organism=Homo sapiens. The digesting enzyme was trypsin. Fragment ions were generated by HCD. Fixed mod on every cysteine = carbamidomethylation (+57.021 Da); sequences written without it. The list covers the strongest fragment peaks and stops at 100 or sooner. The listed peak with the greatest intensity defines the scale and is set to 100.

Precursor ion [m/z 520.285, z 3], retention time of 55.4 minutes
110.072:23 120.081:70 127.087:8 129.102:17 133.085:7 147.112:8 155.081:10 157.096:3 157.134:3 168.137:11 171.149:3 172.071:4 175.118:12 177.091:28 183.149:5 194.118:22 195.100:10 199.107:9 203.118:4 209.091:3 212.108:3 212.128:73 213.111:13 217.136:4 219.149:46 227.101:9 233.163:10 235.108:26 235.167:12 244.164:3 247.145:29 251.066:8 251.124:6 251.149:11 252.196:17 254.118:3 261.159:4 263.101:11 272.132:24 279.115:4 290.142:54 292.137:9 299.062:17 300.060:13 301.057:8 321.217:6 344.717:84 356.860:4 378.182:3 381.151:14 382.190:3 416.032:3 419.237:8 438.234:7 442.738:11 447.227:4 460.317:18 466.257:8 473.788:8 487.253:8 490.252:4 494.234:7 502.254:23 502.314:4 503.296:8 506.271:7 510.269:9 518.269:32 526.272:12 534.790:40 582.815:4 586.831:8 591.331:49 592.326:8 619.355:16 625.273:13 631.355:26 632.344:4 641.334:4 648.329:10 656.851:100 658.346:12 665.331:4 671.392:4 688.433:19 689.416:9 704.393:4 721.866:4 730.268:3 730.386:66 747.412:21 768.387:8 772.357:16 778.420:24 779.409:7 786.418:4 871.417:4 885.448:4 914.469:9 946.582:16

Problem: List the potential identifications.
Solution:
  VFMLHQDLRFPR	99%

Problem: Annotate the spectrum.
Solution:
110.07 immonium H
120.08 immonium F
175.12 y1
219.15 a2
247.15 b2
251.12 int. FM-CO
251.15 int. LH
279.12 int. FM
344.72 y5(2+)
378.18 b3
381.15 int. HQD
382.19 int. MLH
419.24 y3
438.23 y10(3+)
466.26 y7(2+)
494.23 int. LHQD
526.27 y8-NH3(2+)
534.79 y8(2+)
582.82 y9-NH3(2+)
591.33 y9(2+)
648.33 y10-NH3(2+)
656.85 y10(2+)
671.39 y5-NH3
688.43 y5
721.87 y11-NH3(2+)
730.39 y11(2+)
786.42 y6-NH3
871.42 b7